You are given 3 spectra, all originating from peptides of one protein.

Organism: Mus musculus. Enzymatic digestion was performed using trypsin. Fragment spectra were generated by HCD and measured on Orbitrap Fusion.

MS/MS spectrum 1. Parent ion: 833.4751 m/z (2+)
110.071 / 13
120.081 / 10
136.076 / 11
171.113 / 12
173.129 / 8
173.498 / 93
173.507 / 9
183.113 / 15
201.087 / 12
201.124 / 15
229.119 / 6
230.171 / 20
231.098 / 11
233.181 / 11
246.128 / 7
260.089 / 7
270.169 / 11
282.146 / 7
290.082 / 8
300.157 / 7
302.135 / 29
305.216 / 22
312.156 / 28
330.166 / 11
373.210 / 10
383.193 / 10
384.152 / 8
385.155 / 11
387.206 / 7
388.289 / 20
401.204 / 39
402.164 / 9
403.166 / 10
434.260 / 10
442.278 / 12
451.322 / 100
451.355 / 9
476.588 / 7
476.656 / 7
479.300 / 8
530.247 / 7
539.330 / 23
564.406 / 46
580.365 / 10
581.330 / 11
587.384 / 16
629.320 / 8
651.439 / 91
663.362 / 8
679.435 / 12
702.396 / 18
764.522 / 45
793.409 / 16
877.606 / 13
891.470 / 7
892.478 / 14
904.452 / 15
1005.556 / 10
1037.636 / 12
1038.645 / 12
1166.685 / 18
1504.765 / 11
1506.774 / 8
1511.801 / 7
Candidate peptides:
1. VTEAVEC(cam)LLSLK(tmtpro) - 99%
Fragment assignments: 171.113 is int. AV, 173.129 is a2, 183.113 is b2-18, 201.087 is int. EA, 201.124 is b2, 229.119 is int. VE, 231.098 is int. TE, 282.146 is int. EAV-18, 290.082 is int. EC(cam), 300.157 is int. EAV, 302.135 is int. TEA, 305.216 is cleaved tag, 312.156 is b3-18, 330.166 is b3, 373.210 is a4, 383.193 is b4-18, 385.155 is int. EC(cam)L-18, 387.206 is int. C(cam)LL, 401.204 is b4, 403.166 is int. EC(cam)L, 451.322 is y1, 564.406 is y2, 629.320 is b6, 651.439 is y3, 764.522 is y4, 877.606 is y5, 1037.636 is y6, 1038.645 is y6 13C, 1166.685 is y7

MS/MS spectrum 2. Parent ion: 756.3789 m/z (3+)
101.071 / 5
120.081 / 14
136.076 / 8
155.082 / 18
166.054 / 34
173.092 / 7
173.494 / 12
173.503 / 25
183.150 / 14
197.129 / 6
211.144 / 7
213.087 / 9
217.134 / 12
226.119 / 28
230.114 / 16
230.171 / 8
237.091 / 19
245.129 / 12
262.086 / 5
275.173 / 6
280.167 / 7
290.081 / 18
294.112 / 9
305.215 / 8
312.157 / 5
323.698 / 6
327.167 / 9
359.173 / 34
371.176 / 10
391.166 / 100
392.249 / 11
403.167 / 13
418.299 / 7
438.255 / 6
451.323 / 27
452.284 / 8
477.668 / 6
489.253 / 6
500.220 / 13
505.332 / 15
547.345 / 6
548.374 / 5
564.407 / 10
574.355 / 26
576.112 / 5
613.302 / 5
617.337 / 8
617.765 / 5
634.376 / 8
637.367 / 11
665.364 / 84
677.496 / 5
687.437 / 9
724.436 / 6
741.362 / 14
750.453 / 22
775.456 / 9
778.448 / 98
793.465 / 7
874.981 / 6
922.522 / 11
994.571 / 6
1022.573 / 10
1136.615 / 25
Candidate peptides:
1. (tmtpro)-SLC(cam)IPFNPLC(cam)ELQPGAM(ox) - 99%
Fragment assignments: 101.071 is Imm-Q, 120.081 is Imm-F, 155.082 is int. PG, 166.054 is y1, 173.092 is y2-64, 183.150 is int. IP-28, 211.144 is int. IP, 217.134 is int. PF-28, 226.119 is int. QP, 230.114 is y3-64, 237.091 is y2, 245.129 is int. PF, 262.086 is int. C(cam)E-28, 290.081 is int. C(cam)E, 294.112 is y3, 305.215 is cleaved tag, 327.167 is y4-64, 359.173 is int. PFN, 371.176 is int. C(cam)IP, 391.166 is y4, 392.249 is b1, 403.167 is int. LC(cam)E, 500.220 is int. PLC(cam)E, 505.332 is b2, 613.302 is int. PLC(cam)EL, 637.367 is a3, 665.364 is b3, 741.362 is int. PLC(cam)ELQ, 750.453 is a4, 778.448 is b4, 994.571 is a6, 1022.573 is b6, 1136.615 is b7

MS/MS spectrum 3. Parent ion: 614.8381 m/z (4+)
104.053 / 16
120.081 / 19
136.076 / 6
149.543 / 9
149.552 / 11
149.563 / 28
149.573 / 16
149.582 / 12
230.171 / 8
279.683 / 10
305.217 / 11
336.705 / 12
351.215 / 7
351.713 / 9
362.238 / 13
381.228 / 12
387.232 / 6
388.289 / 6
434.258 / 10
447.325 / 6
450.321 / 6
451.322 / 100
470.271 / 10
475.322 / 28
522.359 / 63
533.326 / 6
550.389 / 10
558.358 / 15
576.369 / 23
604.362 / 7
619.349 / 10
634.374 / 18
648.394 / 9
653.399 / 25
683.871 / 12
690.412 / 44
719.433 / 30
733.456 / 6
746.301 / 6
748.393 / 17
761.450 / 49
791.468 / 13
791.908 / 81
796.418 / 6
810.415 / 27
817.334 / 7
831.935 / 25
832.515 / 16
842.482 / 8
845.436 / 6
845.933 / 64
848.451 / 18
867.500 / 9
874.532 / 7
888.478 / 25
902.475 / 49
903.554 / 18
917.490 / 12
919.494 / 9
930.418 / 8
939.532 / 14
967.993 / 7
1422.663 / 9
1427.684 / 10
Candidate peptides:
1. (tmtpro)-GITNALSEEDREALMAK(tmtpro) - 99%
Fragment assignments: 104.053 is Imm-M, 305.217 is cleaved tag, 362.238 is b1, 447.325 is a2, 451.322 is y1, 470.271 is int. REAL, 475.322 is b2, 522.359 is y2, 558.358 is b3-18, 576.369 is b3, 619.349 is y8^2, 653.399 is y3, 683.871 is y9^2, 690.412 is b4, 733.456 is a5, 748.393 is y10^2, 761.450 is b5, 791.908 is y11^2, 810.415 is b12^2, 845.933 is b13^2, 848.451 is y12^2, 874.532 is b6, 902.475 is b14^2, 967.993 is b15^2

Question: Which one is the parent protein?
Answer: Bifunctional glutamate/proline--tRNA ligase (Eprs1, Q8CGC7).